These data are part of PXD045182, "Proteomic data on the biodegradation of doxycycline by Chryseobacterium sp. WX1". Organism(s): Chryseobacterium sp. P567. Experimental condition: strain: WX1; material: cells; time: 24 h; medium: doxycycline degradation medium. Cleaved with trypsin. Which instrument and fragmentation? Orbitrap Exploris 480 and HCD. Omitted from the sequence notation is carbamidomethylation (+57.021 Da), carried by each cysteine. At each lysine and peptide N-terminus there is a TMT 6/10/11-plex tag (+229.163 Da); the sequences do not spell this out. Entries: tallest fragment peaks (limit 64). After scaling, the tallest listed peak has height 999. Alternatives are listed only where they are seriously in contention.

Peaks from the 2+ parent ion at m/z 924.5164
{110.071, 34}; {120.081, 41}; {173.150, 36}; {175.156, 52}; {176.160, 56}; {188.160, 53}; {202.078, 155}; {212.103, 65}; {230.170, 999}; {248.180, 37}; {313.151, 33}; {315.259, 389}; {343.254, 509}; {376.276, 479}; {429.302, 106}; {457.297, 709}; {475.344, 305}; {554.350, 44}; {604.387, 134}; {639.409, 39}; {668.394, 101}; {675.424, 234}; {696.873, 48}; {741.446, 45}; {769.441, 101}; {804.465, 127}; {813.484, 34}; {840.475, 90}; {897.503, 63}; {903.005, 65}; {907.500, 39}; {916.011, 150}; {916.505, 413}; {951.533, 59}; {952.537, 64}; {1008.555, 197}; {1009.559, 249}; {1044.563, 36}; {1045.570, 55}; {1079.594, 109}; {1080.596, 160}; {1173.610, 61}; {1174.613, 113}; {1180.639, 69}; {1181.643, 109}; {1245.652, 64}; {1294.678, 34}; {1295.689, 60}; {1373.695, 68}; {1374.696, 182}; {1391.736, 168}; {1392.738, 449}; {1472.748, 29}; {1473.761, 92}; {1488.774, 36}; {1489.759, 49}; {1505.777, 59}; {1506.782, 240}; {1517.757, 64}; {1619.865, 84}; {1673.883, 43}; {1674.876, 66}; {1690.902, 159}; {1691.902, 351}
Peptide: INPNTAGFEAEVK [confident]
Theoretical neutral mass: 1847.0195 Da | Mass error: -0.7 ppm | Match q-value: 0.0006 | Order not shown by the fragments: none
Annotation: 230.170 -> whole tag | 457.297 -> b2 | 343.254 -> b1 | 376.276 -> y1 | 315.259 -> a1 | 475.344 -> y2 | 1009.559 -> y7 isotope | 675.424 -> y4 | 1008.555 -> y7 | 1391.736 -> y11 | 916.011 -> prec-NH3++ | 604.387 -> y3 | 804.465 -> y5 | 1079.594 -> y8 | 429.302 -> a2 | 668.394 -> b4 | 769.441 -> b5 | 840.475 -> b6 | 1180.639 -> y9 | 1373.695 -> b11 | 212.103 -> internal-NP | 952.537 -> y6 isotope | 897.503 -> b7 | 1173.610 -> b9 | 1505.777 -> y12 | 951.533 -> y6 | 741.446 -> a5 | 554.350 -> b3 | 120.081 -> immonium F | 1044.563 -> b8 | 1294.678 -> y10 | 313.151 -> internal-PNT | 1472.748 -> b12